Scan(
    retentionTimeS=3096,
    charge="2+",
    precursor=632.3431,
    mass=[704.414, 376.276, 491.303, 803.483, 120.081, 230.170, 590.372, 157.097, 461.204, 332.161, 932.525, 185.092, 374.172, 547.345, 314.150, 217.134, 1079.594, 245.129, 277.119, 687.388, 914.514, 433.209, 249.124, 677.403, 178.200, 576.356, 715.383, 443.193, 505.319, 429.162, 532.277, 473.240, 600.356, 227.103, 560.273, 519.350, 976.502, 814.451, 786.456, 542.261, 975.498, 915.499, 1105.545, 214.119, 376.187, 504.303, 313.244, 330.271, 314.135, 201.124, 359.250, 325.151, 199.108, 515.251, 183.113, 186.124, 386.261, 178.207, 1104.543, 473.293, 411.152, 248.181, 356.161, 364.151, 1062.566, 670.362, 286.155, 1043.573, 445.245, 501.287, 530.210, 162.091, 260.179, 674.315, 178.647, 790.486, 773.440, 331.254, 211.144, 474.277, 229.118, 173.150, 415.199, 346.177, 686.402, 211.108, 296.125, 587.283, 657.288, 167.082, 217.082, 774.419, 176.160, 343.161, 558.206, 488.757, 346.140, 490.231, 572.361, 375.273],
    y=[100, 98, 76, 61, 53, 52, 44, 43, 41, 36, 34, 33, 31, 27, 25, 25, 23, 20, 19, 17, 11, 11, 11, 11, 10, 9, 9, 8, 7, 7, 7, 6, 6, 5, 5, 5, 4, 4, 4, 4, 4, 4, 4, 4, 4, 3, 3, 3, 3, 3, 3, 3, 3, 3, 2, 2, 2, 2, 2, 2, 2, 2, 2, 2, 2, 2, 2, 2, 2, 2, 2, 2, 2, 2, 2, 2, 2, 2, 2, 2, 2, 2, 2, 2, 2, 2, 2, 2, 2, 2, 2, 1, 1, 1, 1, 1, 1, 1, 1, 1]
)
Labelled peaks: [(376.28, "y1"), (491.30, "y2"), (590.37, "y3"), (704.41, "y4"), (803.48, "y5"), (932.53, "y6"), (1079.59, "y7"), (185.09, "b2"), (332.16, "b3"), (461.20, "b4"), (560.27, "b5"), (674.32, "b6"), (359.25, "y1-NH3"), (473.29, "y2-H2O"), (474.28, "y2-NH3"), (572.36, "y3-H2O"), (686.40, "y4-H2O"), (687.39, "y4-NH3"), (786.46, "y5-NH3"), (914.51, "y6-H2O"), (915.50, "y6-NH3"), (1062.57, "y7-NH3"), (167.08, "b2-H2O"), (314.15, "b3-H2O"), (443.19, "b4-H2O"), (542.26, "b5-H2O"), (657.29, "b6-NH3"), (157.10, "a2"), (433.21, "a4"), (532.28, "a5"), (186.12, "int. VN-CO"), (201.12, "int. EV-CO"), (211.11, "int. EV-H2O"), (214.12, "int. VN"), (217.13, "int. PF-CO"), (229.12, "int. EV"), (245.13, "int. PF"), (249.12, "int. FE-CO"), (277.12, "int. FE"), (325.15, "int. EVN-H2O"), (343.16, "int. EVN"), (356.16, "int. PFE-H2O"), (374.17, "int. PFE"), (376.19, "int. FEV"), (473.24, "int. PFEV"), (490.23, "int. FEVN"), (587.28, "int. PFEVN"), (120.08, "imm. F"), (230.17, "cleaved tag")]
Top hit: SPFEVNVDK(tmt) (confidence 99%)
Formula: C54[13C]4H91N12[15N]O18
Theoretical neutral mass: 1262.6710 Da
Precursor mass error: +0.5 ppm
Explained intensity: 83%
Bonds covered: 7 of 8
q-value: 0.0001
Organism: Mus musculus
Measured neutral mass: 1262.672 Da

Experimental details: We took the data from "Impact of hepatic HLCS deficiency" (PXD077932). Biological source: Mus musculus. Conditions of this sample: run type: fraction series; material: liver; genotype: Hlcs floxed; time: 24 h fasted; tmt mix: eGFP-injected control and iCre-injected Hlcs liver knockout; fraction: 19. Proteins were digested with trypsin. Instrument: Orbitrap Fusion Lumos, HCD.